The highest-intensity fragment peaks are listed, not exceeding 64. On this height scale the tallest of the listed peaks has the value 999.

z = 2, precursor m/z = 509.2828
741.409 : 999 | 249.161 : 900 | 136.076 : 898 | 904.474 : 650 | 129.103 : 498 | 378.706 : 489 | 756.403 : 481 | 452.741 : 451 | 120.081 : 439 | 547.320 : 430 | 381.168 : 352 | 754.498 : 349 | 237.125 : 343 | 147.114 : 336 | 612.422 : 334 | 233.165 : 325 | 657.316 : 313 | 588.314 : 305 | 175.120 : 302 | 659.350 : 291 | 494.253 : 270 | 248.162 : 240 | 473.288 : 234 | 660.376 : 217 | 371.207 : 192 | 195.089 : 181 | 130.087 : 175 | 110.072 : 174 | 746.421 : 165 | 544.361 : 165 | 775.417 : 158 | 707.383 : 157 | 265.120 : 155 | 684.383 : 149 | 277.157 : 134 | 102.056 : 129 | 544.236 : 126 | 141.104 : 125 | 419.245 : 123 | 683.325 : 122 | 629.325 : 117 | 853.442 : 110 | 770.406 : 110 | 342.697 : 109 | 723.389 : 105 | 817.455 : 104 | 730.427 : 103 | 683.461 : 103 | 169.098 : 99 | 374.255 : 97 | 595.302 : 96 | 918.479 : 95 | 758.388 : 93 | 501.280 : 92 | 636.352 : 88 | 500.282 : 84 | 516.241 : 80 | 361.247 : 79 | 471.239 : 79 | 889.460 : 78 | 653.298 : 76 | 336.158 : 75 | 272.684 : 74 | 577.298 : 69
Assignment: LYGHWITK, secure, 99%
Error: +6.6 ppm; Explained intensity: 51%; Source protein: GDP-mannose 4,6-dehydratase (gmd, A0A8S0WKS7); Residues: 152-159
Fragment ions:
147.114	y(1)
248.162	y(2)
361.247	y(3)
684.383	y(5)
342.697	y(5)(2+)
741.409	y(6)
371.207	y(6)(2+)
904.474	y(7)
452.741	y(7)(2+)
277.157	b(2)
471.239	b(4)
657.316	b(5)
770.406	b(6)
129.103	y(1)-H2O
130.087	y(1)-NH3
853.442	b(7)-H2O
249.161	a(2)
629.325	a(5)
500.282	parent-H2O(2+)
195.089	internal-GH
381.168	internal-GHW
494.253	internal-GHWI
544.236	internal-YGHW
110.072	immonium H
136.076	immonium Y
Further peaks fit a co-eluting peptide: FIPADGGIAR/2 at m/z 508.78, with y(1) 175.120, y(5) 473.288, y(6) 588.314, y(7) 659.350, y(8) 756.403

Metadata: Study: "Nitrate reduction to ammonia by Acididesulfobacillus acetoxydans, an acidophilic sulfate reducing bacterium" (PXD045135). Material from Acididesulfobacillus acetoxydans was analysed. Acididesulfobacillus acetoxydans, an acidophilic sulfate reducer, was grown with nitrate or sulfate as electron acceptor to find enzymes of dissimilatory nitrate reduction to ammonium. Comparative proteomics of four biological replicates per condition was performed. Sample conditions: strain: DSM 29876; material: cells; medium: anoxic basal medium with glycerol and yeast extract; time: mid-exponential phase; treatment: nitrate as electron acceptor (20 mM nitrate). Peptides were produced with trypsin as the protease. Instrument: Orbitrap Exploris 480 (fragmentation by HCD).